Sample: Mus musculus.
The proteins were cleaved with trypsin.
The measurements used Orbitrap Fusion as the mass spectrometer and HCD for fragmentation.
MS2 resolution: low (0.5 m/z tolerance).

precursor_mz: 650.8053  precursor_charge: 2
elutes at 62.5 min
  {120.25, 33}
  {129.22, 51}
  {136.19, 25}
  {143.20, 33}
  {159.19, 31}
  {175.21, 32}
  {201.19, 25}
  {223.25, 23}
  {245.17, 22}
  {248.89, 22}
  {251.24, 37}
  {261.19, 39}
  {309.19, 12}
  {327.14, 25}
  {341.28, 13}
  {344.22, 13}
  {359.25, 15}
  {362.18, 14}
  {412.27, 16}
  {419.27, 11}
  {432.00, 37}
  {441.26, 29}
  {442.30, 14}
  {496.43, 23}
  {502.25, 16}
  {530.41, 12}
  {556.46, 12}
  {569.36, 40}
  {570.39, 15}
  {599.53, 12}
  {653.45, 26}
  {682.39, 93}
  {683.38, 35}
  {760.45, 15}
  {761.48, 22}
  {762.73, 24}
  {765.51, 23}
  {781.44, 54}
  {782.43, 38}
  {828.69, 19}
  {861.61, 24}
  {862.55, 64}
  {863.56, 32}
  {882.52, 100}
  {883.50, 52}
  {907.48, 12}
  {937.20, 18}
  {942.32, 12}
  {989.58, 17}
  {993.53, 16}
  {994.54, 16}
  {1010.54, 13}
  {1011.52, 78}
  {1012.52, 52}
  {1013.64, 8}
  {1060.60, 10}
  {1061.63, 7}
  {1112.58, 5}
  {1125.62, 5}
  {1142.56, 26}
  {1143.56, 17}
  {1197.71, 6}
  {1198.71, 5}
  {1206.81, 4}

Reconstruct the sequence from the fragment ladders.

Precursor m/z 650.8053, charge 2+, neutral mass 1299.596 Da.

We read the y series from the C-terminus, starting from water plus a proton (19.018):
y1 175.21: +156.19 = R
y3 441.26: +266.05 = tentatively C + Y, or E + H, order unknown
y4 569.36: +128.10 = K/Q
y5 682.39: +113.03 = L/I
y6 781.44: +99.05 = V
y7 882.52: +101.08 = T
y8 1011.52: +129.00 = E
y9 1142.56: +131.04 = M
Whole peptide (MH+) minus the last y ion: 158.04 = tentatively A + S, or G + T, order unknown

Starting from a proton (1.007), the b series reads from the N-terminus:
b2 159.19: +158.18 = tentatively A + S, or G + T, order unknown
b4 419.27: +260.08 = tentatively E + M, or F + L/I, or L/I + M(+15.99), or P + Y, order unknown

These steps get as far as [158.18]METVL(K/Q)[266.05]R, leaving the gaps open. Leu and Ile weigh the same, so both are written L.

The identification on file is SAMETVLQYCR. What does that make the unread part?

SA weighs 158.069, for the gap of 158.18.
YC weighs 266.073, for the gap of 266.05.
Total: 1299.595 Da calculated, 1299.596 Da from the precursor.

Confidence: confident, 99%
Peak annotations:
y1	175.21
y3	441.26
y4	569.36
y5	682.39
y6	781.44
y7	882.52
y8	1011.52
y9	1142.56
b2	159.19
b4	419.27
y2-NH3	261.19
y8-H2O	993.53
y8-NH3	994.54
y9-NH3	1125.62
b5-H2O	502.25
imm(Y)	136.19
y4 13C	570.39
y5 13C	683.38
y7 13C	883.50
y8 13C	1012.52
y9 13C	1143.56